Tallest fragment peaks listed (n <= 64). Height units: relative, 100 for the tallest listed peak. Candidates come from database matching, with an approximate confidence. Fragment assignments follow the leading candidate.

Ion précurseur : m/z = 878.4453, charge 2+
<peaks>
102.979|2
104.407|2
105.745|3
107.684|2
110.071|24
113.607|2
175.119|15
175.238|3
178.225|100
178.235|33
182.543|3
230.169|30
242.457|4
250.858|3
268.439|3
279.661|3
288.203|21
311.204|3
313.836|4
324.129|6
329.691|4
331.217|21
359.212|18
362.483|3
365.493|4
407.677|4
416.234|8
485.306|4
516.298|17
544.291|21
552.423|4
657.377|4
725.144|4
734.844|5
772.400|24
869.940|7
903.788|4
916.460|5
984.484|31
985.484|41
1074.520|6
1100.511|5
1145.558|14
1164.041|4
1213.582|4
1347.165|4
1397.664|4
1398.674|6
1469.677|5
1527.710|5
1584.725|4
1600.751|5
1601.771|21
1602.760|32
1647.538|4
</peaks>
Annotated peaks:
- 175.119: y(1) +R
- 288.203: y(2) +I
- 984.484: y(10)
- 1397.664: y(14)
- 359.212: b(1) +[TMT6plex]-E
- 416.234: b(2) +G
- 544.291: b(3) +Q
- 657.377: b(4) +L
- 772.400: b(5) +N[Deamidated]
- 916.460: b(7) +GS
- 1074.520: b(9) +SA
- 1145.558: b(10) +A
- 734.844: b(13) 2+ +HGE
- 985.484: b(8)-H2O
- 331.217: a(1)
- 516.298: a(3)
- 324.129: internal-HGE
- 110.071: imm. H
- 230.169: whole tag
- 1398.674: y(14) M+1
ID: [TMT6plex]-EGQLN[Deamidated]GSSAAHGEIR
Probability correct: 0.99
Could also be: none in contention
Modifications: a TMT 6/10/11-plex tag on the N-terminus and deamidation on N5
Calculated mass: 1754.8750 Da
Mass error: +0.6 ppm
Explained intensity: 52%
Cleavages seen: 10 of 14
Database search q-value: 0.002
Measured neutral mass: 1754.876 Da

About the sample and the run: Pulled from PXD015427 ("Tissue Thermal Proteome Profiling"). Source species: Rattus norvegicus. Digest: trypsin. Fragment spectra were generated by HCD and measured on Q Exactive.